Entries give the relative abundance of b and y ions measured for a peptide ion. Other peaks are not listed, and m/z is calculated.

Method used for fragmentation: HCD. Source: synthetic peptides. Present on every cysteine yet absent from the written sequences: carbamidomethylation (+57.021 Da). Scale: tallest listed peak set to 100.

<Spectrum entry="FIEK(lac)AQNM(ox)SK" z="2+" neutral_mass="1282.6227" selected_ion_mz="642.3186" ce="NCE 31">
<Mz>147.113 234.145 261.160 381.180 390.202 395.211 447.721 452.232 495.223 568.784 569.266 590.318 623.282 661.356 694.319 894.435 903.457 1023.478 1136.562</Mz>
<intensity>88.4 11.0 58.1 19.9 44.8 2.0 33.3 6.9 78.0 12.2 18.4 10.8 72.9 10.3 68.7 69.3 4.4 100.0 17.7</intensity>
<label>"y(1)+" "y(2)+" "b(2)+" "y(3)+" "b(3)+" "b(6)++" "y(7)++" "b(7)++" "y(4)+" "y(9)++" "b(9)++" "b(4)+" "y(5)+" "b(5)+" "y(6)+" "y(7)+" "b(7)+" "y(8)+" "y(9)+"</label>
</Spectrum>

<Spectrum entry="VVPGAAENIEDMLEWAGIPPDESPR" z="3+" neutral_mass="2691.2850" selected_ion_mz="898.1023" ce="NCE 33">
<Mz>175.119 199.144 272.172 399.193 484.246 488.246 700.326 738.378 797.379 799.388 910.463 967.484 1038.521 1226.572 1353.643</Mz>
<intensity>24.1 6.3 28.4 17.8 27.1 16.7 19.6 10.5 100.0 15.5 10.5 33.9 7.9 10.5 10.9</intensity>
<label>"y(1)+" "b(2)+" "y(2)+" "y(7)++" "y(9)++" "y(4)+" "y(6)+" "b(8)+" "y(7)+" "y(14)++" "y(8)+" "y(9)+" "y(10)+" "b(12)+" "y(12)+"</label>
</Spectrum>

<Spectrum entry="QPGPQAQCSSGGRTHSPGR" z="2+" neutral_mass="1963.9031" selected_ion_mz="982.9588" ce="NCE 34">
<Mz>175.119 226.119 283.140 380.193 508.251</Mz>
<intensity>100.0 20.3 14.7 16.2 31.8</intensity>
<label>"y(1)+" "b(2)+" "b(3)+" "b(4)+" "b(5)+"</label>
</Spectrum>

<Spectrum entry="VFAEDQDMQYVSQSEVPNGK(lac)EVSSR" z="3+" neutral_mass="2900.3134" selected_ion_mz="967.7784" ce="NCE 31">
<Mz>175.119 247.144 262.151 318.181 349.183 447.224 474.741 523.267 562.251 572.801 577.294 637.323 690.309 805.336 834.432 948.474 1045.527 1064.435 1144.596 1227.499 1273.638 1320.592 1326.567 1360.670 1575.761 1628.690</Mz>
<intensity>37.7 12.1 4.0 7.9 20.5 9.7 2.8 38.1 8.1 4.3 8.2 2.1 3.3 9.9 4.2 5.3 100.0 13.7 10.0 19.8 6.7 3.9 2.6 11.2 4.3 2.2</intensity>
<label>"y(1)+" "b(2)+" "y(2)+" "b(3)+" "y(3)+" "b(4)+" "y(8)++" "y(9)++" "b(5)+" "y(10)++" "y(5)+" "y(11)++" "b(6)+" "b(7)+" "y(7)+" "y(8)+" "y(9)+" "b(9)+" "y(10)+" "b(10)+" "y(11)+" "b(23)++" "b(11)+" "y(12)+" "y(14)+" "b(14)+"</label>
</Spectrum>

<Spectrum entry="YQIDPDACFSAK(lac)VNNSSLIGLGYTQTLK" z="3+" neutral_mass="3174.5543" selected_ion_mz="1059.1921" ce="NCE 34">
<Mz>147.113 292.129 361.245 520.240 590.351 803.357 810.436 923.520 980.541 1093.625 1293.741</Mz>
<intensity>24.0 69.0 16.1 21.7 20.9 14.8 47.1 12.2 100.0 37.1 16.8</intensity>
<label>"y(1)+" "b(2)+" "y(3)+" "b(4)+" "y(5)+" "b(7)+" "y(7)+" "y(8)+" "y(9)+" "y(10)+" "y(12)+"</label>
</Spectrum>

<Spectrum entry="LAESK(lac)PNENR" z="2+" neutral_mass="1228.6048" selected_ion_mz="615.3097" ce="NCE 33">
<Mz>175.119 185.128 289.162 314.171 315.154 401.203 415.212 418.204 458.728 523.249 532.247 558.768 601.319 629.300 829.416 916.448 1045.491 1116.528</Mz>
<intensity>7.8 20.1 7.3 5.2 3.5 1.8 3.7 1.5 0.7 1.0 2.9 0.8 1.5 100.0 11.7 31.9 23.2 10.0</intensity>
<label>"y(1)+" "b(2)+" "y(2)+" "b(3)+" "y(5)++" "b(4)+" "y(6)++" "y(3)+" "y(7)++" "y(8)++" "y(4)+" "y(9)++" "b(5)+" "y(5)+" "y(6)+" "y(7)+" "y(8)+" "y(9)+"</label>
</Spectrum>

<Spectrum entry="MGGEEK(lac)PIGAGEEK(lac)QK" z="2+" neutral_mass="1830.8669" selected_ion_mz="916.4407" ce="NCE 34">
<Mz>147.113 189.069 246.091 275.171 375.133 475.287 486.229 504.176 564.798 604.330 664.856 704.292 790.394 801.345 861.431 918.453 1031.537 1128.589 1328.706</Mz>
<intensity>5.3 2.2 5.7 4.8 10.5 10.4 3.8 7.6 3.4 8.0 1.9 7.1 16.1 3.2 7.2 38.9 8.7 100.0 8.0</intensity>
<label>"y(1)+" "b(2)+" "b(3)+" "y(2)+" "b(4)+" "y(3)+" "b(9)++" "b(5)+" "y(10)++" "y(4)+" "y(11)++" "b(6)+" "y(6)+" "b(7)+" "y(7)+" "y(8)+" "y(9)+" "y(10)+" "y(11)+"</label>
</Spectrum>

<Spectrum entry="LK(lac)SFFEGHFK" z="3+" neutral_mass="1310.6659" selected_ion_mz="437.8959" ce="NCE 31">
<Mz>147.113 201.123 216.124 244.634 294.181 309.156 314.207 382.690 401.239 431.240 456.224 488.262 548.308 599.798 617.304 764.373 911.441 998.473</Mz>
<intensity>43.0 31.0 9.0 8.8 65.3 9.3 84.3 19.3 49.7 31.8 7.4 100.0 37.4 27.9 69.8 79.3 19.3 14.4</intensity>
<label>"y(1)+" "b(3)++" "y(3)++" "y(4)++" "y(2)+" "y(5)++" "b(2)+" "y(6)++" "b(3)+" "y(3)+" "y(7)++" "y(4)+" "b(4)+" "y(9)++" "y(5)+" "y(6)+" "y(7)+" "y(8)+"</label>
</Spectrum>

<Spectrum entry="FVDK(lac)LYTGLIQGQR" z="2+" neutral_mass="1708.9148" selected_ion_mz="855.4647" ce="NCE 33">
<Mz>175.119 247.144 303.178 360.199 362.171 488.258 562.287 601.342 675.371 714.426 771.447 872.495 996.504 1035.558 1148.642 1348.758 1463.785</Mz>
<intensity>12.1 14.9 2.6 15.3 8.0 15.4 13.2 13.9 4.6 5.6 39.8 54.0 1.4 100.0 42.4 8.8 15.9</intensity>
<label>"y(1)+" "b(2)+" "y(2)+" "y(3)+" "b(3)+" "y(4)+" "b(4)+" "y(5)+" "b(5)+" "y(6)+" "y(7)+" "y(8)+" "b(8)+" "y(9)+" "y(10)+" "y(11)+" "y(12)+"</label>
</Spectrum>

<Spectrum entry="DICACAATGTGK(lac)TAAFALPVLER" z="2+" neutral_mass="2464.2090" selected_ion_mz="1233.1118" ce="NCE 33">
<Mz>175.119 229.118 613.367 726.451 797.488 944.556 1086.631 1187.678 1444.816 1545.864 1602.885 1703.933 1774.970</Mz>
<intensity>73.5 13.2 100.0 18.7 18.7 23.9 11.9 15.6 17.1 15.4 31.3 34.1 22.2</intensity>
<label>"y(1)+" "b(2)+" "y(5)+" "y(6)+" "y(7)+" "y(8)+" "y(10)+" "y(11)+" "y(13)+" "y(14)+" "y(15)+" "y(16)+" "y(17)+"</label>
</Spectrum>

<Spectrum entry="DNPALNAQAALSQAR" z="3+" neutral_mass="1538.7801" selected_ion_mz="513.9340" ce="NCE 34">
<Mz>175.119 230.077 246.156 327.130 374.215 461.247 511.251 574.331 645.368 716.405 844.464 1029.544</Mz>
<intensity>100.0 27.1 12.8 14.5 10.8 81.3 13.5 79.1 62.9 73.7 17.2 15.6</intensity>
<label>"y(1)+" "b(2)+" "y(2)+" "b(3)+" "y(3)+" "y(4)+" "b(5)+" "y(5)+" "y(6)+" "y(7)+" "y(8)+" "y(10)+"</label>
</Spectrum>

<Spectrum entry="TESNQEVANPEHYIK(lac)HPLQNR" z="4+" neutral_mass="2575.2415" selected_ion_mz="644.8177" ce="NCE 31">
<Mz>175.119 231.098 289.162 314.182 318.130 322.182 382.712 417.220 432.173 459.918 482.770 530.305 535.283 539.312 560.231 573.297 596.976 620.844 627.357 629.999 673.013 689.274 689.373 715.699 753.714 753.894 763.370 764.416 782.724 802.421 859.442 894.961 944.495 964.532 973.422 1009.016 1077.616 1080.521 1130.067 1201.572 1240.680 1603.834</Mz>
<intensity>16.5 89.7 7.7 24.3 12.7 0.8 5.8 14.9 7.8 9.4 8.0 4.4 8.5 0.4 2.4 13.5 15.3 14.0 100.0 13.2 1.2 4.1 37.3 6.1 1.6 1.7 0.8 20.3 16.6 60.2 35.1 43.6 25.6 20.2 1.7 13.8 9.9 4.5 1.5 0.6 7.7 1.4</intensity>
<label>"y(1)+" "b(2)+" "y(2)+" "y(5)++" "b(3)+" "y(7)+++" "y(6)++" "y(3)+" "b(4)+" "y(10)+++" "y(7)++" "y(4)+" "y(12)+++" "y(8)++" "b(5)+" "y(13)+++" "y(14)+++" "y(9)++" "y(5)+" "y(15)+++" "y(16)+++" "b(6)+" "y(10)++" "y(17)+++" "y(18)+++" "y(11)++" "b(19)+++" "y(6)+" "y(19)+++" "y(12)++" "y(13)++" "y(14)++" "y(15)++" "y(7)+" "b(9)+" "y(16)++" "y(8)+" "b(18)++" "y(18)++" "b(20)++" "y(9)+" "y(12)+"</label>
</Spectrum>

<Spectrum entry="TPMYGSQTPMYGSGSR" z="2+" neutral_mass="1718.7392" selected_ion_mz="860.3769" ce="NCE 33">
<Mz>175.119 199.108 262.151 319.172 330.148 406.204 427.695 463.226 493.212 550.233 626.289 637.265 695.806 757.330 765.324 809.853 854.383 866.371 955.430 1083.489 1170.521 1227.542 1390.606 1521.646 1618.699</Mz>
<intensity>8.2 22.8 1.4 4.1 23.7 4.0 1.6 14.1 9.8 3.4 11.4 1.8 1.8 5.9 6.7 6.1 95.7 2.1 36.0 18.0 30.7 100.0 64.4 24.3 2.1</intensity>
<label>"y(1)+" "b(2)+" "y(2)+" "y(3)+" "b(3)+" "y(4)+" "y(8)++" "y(5)+" "b(4)+" "b(5)+" "y(6)+" "b(6)+" "y(13)++" "y(7)+" "b(7)+" "y(15)++" "y(8)+" "b(8)+" "y(9)+" "y(10)+" "y(11)+" "y(12)+" "y(13)+" "y(14)+" "y(15)+"</label>
</Spectrum>